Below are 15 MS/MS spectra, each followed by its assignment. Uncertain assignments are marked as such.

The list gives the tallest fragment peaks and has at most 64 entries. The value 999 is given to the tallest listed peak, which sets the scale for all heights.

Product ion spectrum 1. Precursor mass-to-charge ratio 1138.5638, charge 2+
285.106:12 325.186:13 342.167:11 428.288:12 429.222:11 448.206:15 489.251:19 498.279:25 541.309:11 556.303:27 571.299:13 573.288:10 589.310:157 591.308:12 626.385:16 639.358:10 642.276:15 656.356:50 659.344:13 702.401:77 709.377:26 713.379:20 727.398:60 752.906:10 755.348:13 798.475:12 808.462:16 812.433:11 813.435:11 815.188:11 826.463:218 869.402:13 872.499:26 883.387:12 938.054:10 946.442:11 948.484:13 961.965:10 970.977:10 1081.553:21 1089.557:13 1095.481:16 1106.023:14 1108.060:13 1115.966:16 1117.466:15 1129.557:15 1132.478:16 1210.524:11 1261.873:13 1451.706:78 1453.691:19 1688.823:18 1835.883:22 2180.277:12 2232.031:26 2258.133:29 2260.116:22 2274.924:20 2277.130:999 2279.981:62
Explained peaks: y5 = 589.310; y6 = 702.401; y8 = 872.499; y10 = 1089.557; b5 = 556.303; b7-H2O = 755.348; b8-NH3 = 869.402; prec-H2O 2+ = 1129.557
Assignment: LSLQNC[+57.0215]GLTEAGC[+57.0215]GILPGM[+15.9949]LR - highly likely, 90%
Modifications: carbamidomethylation on C6, carbamidomethylation on C13 and oxidation on M19; Calculated mass: 2275.1123 Da; Precursor error: +0.3 ppm; Organism: Mus musculus

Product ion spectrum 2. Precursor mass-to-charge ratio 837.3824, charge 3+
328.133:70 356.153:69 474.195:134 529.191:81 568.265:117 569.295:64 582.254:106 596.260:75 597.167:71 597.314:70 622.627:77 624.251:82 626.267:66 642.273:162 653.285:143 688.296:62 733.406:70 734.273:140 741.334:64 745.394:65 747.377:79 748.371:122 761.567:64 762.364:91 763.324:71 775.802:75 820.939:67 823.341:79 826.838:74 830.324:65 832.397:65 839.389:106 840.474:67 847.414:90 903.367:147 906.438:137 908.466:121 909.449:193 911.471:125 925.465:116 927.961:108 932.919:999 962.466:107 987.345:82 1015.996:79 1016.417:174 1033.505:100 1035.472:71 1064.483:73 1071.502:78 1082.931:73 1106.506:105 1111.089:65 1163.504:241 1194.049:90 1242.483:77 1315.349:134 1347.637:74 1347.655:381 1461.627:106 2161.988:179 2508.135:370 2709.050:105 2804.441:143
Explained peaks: y6 = 745.394; y7 = 908.466; y11 = 1347.655; b10 = 1016.417; b11 = 1163.504; b11 2+ = 582.254; b13 2+ = 688.296
Assignment: C[+57.0215]GDASRPNSAFPDNLYEC[+57.0215]LPVK - about even, 60%

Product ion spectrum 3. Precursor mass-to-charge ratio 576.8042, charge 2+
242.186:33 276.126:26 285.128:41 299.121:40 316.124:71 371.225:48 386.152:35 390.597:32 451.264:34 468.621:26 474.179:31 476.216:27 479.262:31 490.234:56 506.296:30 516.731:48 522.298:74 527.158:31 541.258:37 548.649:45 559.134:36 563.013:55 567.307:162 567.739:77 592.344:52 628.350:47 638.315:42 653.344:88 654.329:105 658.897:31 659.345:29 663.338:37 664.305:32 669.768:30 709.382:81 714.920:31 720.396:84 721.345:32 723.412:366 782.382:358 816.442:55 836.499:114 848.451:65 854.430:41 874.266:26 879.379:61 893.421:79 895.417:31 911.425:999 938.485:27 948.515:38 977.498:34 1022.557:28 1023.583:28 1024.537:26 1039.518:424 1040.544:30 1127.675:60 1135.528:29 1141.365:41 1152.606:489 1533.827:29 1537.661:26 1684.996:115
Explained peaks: y4 = 522.298; y5 = 653.344; y6 = 782.382; y7 = 911.425; y8 = 1039.518; b2 = 242.186; b3 = 371.225; y7-H2O = 893.421; prec = 1152.606
Assignment: LKEEMVTFR - almost certain, 98%
Modifications: none; Calculated mass: 1151.6009 Da; Precursor error: -6.1 ppm; Organism: Mus musculus

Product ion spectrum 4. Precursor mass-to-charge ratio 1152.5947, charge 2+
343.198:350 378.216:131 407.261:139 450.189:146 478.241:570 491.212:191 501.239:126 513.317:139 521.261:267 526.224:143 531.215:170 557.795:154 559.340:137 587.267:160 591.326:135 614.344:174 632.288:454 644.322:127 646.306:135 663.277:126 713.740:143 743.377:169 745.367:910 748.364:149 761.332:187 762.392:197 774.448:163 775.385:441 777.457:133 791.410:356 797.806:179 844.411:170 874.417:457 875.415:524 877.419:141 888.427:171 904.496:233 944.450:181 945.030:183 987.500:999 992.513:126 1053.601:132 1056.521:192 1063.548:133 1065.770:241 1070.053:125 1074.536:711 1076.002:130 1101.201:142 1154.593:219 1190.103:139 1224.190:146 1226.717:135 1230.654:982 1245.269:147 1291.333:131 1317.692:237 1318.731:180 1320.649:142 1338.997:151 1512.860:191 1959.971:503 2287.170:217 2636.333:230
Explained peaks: y4 = 478.241; y5 = 591.326; y7 = 791.410; y8 = 904.496; y12 = 1230.654; y13 = 1317.692; b5 = 632.288; b6 = 745.367; b7 = 874.417; b8 = 987.500; b9 = 1074.536; b9-H2O = 1056.521; AASL internal = 343.198
Assignment: VMIC[+57.0215]QLEISPAASLEALTMAR - highly likely, 90%
Modifications: carbamidomethylation on C4; Calculated mass: 2303.1687 Da; Precursor error: +2.6 ppm; Organism: Mus musculus

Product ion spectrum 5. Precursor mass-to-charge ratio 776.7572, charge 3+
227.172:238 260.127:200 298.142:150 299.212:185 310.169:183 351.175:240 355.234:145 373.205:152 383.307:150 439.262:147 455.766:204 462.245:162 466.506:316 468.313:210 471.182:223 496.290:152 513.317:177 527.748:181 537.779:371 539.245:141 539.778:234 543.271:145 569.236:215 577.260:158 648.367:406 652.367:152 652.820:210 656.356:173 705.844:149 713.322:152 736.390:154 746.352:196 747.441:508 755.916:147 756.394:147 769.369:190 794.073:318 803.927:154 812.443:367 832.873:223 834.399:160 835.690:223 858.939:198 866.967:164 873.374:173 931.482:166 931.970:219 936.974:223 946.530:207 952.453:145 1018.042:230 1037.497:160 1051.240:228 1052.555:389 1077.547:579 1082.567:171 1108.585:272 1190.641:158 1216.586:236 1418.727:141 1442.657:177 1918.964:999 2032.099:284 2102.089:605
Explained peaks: y3 = 373.205; y5 = 648.367; y6 = 747.441; y9 = 1077.547; y10 = 1190.641; y11 2+ = 652.367; y12 = 1418.727; y19 = 2102.089; b2 = 227.172; b5 = 468.313; b20-H2O 2+ = 1082.567; LALG internal = 355.234
Assignment: LLALGQGAWDLIDSQVFKEPK - highly likely, 90%
Modifications: none; Calculated mass: 2327.2525 Da; Precursor error: -1.2 ppm; Organism: Mus musculus

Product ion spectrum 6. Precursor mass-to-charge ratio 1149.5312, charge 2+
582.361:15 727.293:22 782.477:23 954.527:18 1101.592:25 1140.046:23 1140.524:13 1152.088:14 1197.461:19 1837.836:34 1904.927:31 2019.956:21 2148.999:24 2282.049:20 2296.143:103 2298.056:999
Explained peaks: y17 = 1837.836; prec-H2O 2+ = 1140.524; prec = 2298.056
Assignment: AFLEPLGLSYTGPDNSSVDC[+57.0215]R - about even, 60%

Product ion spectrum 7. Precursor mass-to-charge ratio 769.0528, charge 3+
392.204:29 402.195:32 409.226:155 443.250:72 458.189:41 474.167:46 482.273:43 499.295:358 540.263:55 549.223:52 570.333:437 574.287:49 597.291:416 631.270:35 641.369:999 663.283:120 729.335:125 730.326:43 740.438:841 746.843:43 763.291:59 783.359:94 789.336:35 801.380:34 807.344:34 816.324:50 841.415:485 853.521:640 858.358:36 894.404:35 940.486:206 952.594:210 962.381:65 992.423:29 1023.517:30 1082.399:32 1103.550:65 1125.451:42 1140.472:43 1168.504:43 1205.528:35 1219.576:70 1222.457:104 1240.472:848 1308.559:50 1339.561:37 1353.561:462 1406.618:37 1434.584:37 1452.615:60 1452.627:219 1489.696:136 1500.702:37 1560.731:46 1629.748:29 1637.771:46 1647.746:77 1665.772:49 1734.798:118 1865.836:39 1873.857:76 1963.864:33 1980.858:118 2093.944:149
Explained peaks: y4 = 499.295; y5 = 570.333; y6 = 641.369; y7 = 740.438; y8 = 853.521; y9 = 952.594; b9 = 962.381; b10 = 1125.451; b11 = 1240.472; b12 = 1353.561; b13 = 1452.627; b14 2+ = 783.359; y4-NH3 = 482.273; b5-H2O = 458.189; b11-H2O = 1222.457
Assignment: TGSETHSDFYDIVLVAAPLNR - highly likely, 90%
Modifications: none; Calculated mass: 2304.1386 Da; Precursor error: -0.9 ppm; Organism: Mus musculus

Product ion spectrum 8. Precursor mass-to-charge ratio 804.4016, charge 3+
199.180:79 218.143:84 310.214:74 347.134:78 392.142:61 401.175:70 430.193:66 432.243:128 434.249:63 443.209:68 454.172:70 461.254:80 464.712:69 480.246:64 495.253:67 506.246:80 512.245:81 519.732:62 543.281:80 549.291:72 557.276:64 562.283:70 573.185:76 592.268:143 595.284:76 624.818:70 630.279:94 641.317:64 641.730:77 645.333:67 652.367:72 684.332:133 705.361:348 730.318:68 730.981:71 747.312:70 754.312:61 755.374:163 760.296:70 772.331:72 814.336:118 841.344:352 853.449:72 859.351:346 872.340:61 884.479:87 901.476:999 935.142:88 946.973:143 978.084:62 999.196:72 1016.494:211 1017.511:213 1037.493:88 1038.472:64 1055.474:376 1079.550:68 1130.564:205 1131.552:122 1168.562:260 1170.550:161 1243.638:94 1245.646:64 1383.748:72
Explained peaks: y4 = 432.243; y5 = 592.268; y6 = 705.361; y8 = 901.476; y9 = 1016.494; y10 = 1130.564; y11 = 1243.638; b6 = 772.331; b7 = 859.351; b9 = 1055.474; b10 = 1168.562; y10-NH3 2+ = 557.276; b6-H2O = 754.312; b7-H2O = 841.344; b9-NH3 = 1038.472; PVL internal = 310.214; PVLLND internal = 652.367; PVLC[+57.0215]DV internal = 684.332
Assignment: EWVDQNSPVLLNDPVLC[+57.0215]DVAK - almost certain, 99%
Modifications: carbamidomethylation on C17; Calculated mass: 2410.1839 Da; Precursor error: -0.4 ppm

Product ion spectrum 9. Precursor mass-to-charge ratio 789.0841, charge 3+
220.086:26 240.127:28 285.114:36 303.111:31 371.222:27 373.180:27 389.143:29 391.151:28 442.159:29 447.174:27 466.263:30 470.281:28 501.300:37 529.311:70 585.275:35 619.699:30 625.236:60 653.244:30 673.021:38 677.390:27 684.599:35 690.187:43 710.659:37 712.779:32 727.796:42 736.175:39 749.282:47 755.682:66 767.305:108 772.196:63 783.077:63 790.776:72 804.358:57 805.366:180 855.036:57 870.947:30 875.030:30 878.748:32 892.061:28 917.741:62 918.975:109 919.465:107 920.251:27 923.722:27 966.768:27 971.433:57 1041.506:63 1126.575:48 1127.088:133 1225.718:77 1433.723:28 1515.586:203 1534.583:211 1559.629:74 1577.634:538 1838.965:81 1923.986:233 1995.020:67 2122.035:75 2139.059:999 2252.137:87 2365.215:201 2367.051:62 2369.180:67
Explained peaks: y4 = 529.311; y16 = 1923.986; y17 = 1995.020; y18 2+ = 1041.506; y19 = 2139.059; y20 = 2252.137; y20 2+ = 1126.575; b4 = 371.222; b17 2+ = 918.975; y19-NH3 = 2122.035; prec-H2O 3+ = 783.077; prec = 2365.215
Assignment: ILGSASPEEEQEKPILDRPTR - highly likely, 90%
Modifications: none; Calculated mass: 2364.2285 Da; Precursor error: +0.8 ppm; Organism: Mus musculus

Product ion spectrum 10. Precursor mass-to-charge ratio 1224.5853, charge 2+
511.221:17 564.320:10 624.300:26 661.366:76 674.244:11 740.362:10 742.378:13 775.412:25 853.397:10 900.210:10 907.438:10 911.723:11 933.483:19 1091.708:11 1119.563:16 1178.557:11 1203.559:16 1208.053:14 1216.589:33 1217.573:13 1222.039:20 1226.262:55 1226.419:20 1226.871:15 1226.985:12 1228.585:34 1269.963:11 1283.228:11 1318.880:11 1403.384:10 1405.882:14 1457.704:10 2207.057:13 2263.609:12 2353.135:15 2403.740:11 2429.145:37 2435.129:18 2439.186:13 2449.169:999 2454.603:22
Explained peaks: y4 = 564.320; y5 = 661.366; y6 = 775.412; y8 = 933.483; y9 = 1119.563; b7 = 742.378; b5-NH3 = 511.221; b6-NH3 = 624.300
Assignment: QNVEGITQAMQEWSANPLFER - highly likely, 90%
Modifications: none; Calculated mass: 2447.1540 Da; Precursor error: +0.9 ppm; Organism: Mus musculus

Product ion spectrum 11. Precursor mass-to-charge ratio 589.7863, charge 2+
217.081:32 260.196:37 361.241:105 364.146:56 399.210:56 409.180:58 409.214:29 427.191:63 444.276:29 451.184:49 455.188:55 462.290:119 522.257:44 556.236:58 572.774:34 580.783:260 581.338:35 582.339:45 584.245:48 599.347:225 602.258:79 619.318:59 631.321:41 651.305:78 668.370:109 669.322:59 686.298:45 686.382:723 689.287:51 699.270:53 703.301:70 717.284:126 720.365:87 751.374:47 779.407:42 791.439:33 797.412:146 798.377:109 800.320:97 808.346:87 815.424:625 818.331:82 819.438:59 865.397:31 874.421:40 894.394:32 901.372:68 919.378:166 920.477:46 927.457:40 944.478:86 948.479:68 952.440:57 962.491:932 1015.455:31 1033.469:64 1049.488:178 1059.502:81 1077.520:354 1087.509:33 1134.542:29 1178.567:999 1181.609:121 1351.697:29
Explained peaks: y2 = 260.196; y3 = 361.241; y4 = 462.290; y5 = 599.347; y6 = 686.382; y7 = 815.424; y8 = 962.491; y9 = 1077.520; b2 = 217.081; b3 = 364.146; b6 = 717.284; b7 = 818.331; b8 = 919.378; y4-H2O = 444.276; y5-H2O = 581.338; y6-H2O = 668.370; y7-H2O = 797.412; y7-H2O 2+ = 399.210; y8-H2O = 944.478; y9-H2O = 1059.502; b6-H2O = 699.270; b7-H2O = 800.320; b8-H2O = 901.372; b8-H2O 2+ = 451.184; a6 = 689.287; prec-H2O 2+ = 580.783; prec = 1178.567; SHTT internal = 427.191; ESHT internal = 455.188
Assignment: TDFESHTTLK - almost certain, 99%
Modifications: none; Calculated mass: 1177.5615 Da; Precursor error: -2.9 ppm

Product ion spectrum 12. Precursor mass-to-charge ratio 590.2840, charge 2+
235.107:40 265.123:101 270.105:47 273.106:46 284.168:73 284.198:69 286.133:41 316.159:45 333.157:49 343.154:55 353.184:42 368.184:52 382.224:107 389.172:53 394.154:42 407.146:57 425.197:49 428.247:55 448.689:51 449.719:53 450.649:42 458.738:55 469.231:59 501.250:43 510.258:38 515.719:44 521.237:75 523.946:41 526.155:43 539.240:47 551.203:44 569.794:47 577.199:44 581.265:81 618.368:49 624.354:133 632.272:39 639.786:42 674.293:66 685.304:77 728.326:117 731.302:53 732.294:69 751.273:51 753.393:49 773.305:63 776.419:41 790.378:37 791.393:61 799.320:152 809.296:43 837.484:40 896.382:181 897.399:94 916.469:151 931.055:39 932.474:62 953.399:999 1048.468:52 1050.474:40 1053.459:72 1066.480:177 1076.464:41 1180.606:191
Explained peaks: y4 = 521.237; y6 = 799.320; y7 = 896.382; y7 2+ = 448.689; y8 = 953.399; y9 = 1066.480; b3 = 284.198; y9-H2O = 1048.468; GPD internal = 270.105
Assignment: ILGPDYNEMK - almost certain, 99%
Modifications: none; Calculated mass: 1178.5642 Da; Precursor error: -9.1 ppm; Organism: Mus musculus

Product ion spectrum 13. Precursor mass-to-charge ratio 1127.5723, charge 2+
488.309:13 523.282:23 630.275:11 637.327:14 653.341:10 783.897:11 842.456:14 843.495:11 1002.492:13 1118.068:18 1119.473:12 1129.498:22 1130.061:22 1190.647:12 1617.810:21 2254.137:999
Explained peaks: y4 = 488.309; y7 = 842.456; y14 = 1617.810; b5 = 523.282; b6 = 637.327; prec = 2254.137
Assignment: [-17.0265]-QGQIINPSEDPHLPQEEVLK - about even, 60%

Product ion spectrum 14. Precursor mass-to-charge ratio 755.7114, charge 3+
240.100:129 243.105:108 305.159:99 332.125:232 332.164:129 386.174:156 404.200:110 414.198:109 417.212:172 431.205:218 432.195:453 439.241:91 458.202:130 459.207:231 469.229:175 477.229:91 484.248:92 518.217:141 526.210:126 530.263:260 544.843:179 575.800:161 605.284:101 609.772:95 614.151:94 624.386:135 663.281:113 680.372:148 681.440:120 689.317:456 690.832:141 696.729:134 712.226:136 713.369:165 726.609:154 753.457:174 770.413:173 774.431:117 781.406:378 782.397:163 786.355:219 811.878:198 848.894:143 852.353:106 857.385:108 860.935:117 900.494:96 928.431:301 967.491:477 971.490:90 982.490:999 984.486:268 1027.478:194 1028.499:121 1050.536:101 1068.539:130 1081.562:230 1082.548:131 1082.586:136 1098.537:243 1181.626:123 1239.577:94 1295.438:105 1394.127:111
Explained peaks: y6 = 680.372; y7 = 781.406; y8 = 967.491; y8 2+ = 484.248; y9 = 1068.539; b8 = 786.355; b9 = 857.385; b10 = 928.431; b11 = 1027.478; b12 = 1098.537; y9-H2O = 1050.536; y10-NH3 2+ = 575.800; WTEI internal = 530.263
Assignment: VPMGSGQEAAVAVTWTEIFSGK - highly likely, 90%
Modifications: none; Calculated mass: 2264.1147 Da; Precursor error: -1.0 ppm; Organism: Mus musculus

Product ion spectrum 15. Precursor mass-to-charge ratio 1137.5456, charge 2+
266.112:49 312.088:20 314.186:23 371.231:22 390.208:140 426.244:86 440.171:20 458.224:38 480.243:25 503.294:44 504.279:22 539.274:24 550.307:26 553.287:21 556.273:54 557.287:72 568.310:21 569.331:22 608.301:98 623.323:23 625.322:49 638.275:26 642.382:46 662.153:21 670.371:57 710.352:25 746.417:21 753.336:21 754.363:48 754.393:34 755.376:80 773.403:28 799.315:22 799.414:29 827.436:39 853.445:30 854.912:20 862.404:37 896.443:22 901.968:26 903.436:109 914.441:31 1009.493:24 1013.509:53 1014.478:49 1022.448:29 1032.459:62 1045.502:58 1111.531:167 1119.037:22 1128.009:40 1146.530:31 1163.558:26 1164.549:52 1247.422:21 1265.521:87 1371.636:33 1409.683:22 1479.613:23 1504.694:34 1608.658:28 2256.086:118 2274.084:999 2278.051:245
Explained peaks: y4 = 426.244; y7 = 754.363; y9 = 1014.478; y10 = 1111.531; y10 2+ = 556.273; y12 = 1371.636; b6 = 568.310; b7 = 625.322; b9 = 903.436; b11 = 1163.558; b3-NH3 = 266.112; b5-NH3 = 480.243; b6-H2O = 550.307; b7-NH3 = 608.301; b8-H2O = 754.393; b8-NH3 = 755.376; b11-NH3 = 1146.530; prec = 2274.084
Assignment: QGPLTAGFMPYPPYPAC[+57.0215]PPGR - highly likely, 90%
Modifications: carbamidomethylation on C17; Calculated mass: 2273.0762 Da; Precursor error: +0.2 ppm; Organism: Mus musculus

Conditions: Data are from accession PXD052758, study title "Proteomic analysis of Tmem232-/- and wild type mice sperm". Sample species: Mus musculus. Proteins were subjected to digestion with trypsin. For these measurements the instrument was timsTOF Pro. Peaks come from MaxQuant's processed lists, in which most multiply charged fragments are given as 1+.